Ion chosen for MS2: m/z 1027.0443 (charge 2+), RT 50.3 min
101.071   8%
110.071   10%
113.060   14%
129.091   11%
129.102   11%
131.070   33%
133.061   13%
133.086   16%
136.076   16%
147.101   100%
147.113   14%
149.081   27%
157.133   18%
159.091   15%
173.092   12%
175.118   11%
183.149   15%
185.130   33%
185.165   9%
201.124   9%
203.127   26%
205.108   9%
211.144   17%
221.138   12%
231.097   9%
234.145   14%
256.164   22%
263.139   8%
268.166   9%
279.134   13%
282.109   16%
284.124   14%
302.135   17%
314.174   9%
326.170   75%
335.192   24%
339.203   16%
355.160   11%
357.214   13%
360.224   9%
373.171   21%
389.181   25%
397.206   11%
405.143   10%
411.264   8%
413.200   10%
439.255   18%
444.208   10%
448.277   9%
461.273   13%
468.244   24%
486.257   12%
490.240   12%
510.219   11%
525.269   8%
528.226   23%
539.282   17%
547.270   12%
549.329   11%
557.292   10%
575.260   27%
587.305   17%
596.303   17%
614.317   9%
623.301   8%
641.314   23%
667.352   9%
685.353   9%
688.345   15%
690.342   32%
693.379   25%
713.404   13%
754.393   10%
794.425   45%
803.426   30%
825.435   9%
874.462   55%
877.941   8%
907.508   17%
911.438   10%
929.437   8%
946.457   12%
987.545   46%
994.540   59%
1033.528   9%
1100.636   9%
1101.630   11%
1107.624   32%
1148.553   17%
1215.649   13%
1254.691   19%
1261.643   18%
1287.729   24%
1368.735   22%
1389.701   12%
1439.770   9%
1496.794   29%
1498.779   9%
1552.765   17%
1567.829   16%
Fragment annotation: [(147.113, "y(1) +K"), (234.145, "y(2) +S"), (335.192, "y(3) +T"), (448.277, "y(4) +L"), (549.329, "y(5) +T"), (693.379, "y(7) +GS"), (794.425, "y(8) +T"), (907.508, "y(9) +I"), (994.540, "y(10) +S"), (1107.624, "y(11) +I"), (1254.691, "y(12) +F"), (1368.735, "y(13) +N"), (1439.770, "y(14) +A"), (1496.794, "y(15) +G"), (1567.829, "y(16) +A"), (185.130, "b(2) +AL"), (256.164, "b(3) +A"), (357.214, "b(4) +T"), (486.257, "b(5) +E"), (557.292, "b(6) +A"), (614.317, "b(7) +G"), (685.353, "b(8) +A"), (946.457, "b(10) +NF"), (129.102, "y(1)-H2O"), (339.203, "b(4)-H2O"), (468.244, "b(5)-H2O"), (539.282, "b(6)-H2O"), (596.303, "b(7)-H2O"), (929.437, "b(10)-NH3"), (157.133, "a(2)"), (284.124, "internal ATE-H2O"), (302.135, "internal ATE"), (373.171, "internal ATEA"), (461.273, "internal FISI")]
Plausible peptides: {"ALATEAGANFISITGSTLTSK": 0.99}
Elemental formula: C89H149N23O32
Calculated mass: 2052.0739 Da
Intensity explained: 36%
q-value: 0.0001
Measured neutral mass: 2052.074 Da

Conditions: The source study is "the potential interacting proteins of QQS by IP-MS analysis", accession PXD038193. Species: Arabidopsis thaliana. Sample details: material: anthers; time: flower stage 12-15; genotype: QQS overexpression (35S:QQS-GFP); extract: anti-GFP immunoprecipitation. Digest: trypsin. The instrument in this experiment was LTQ; ions were fragmented by HCD.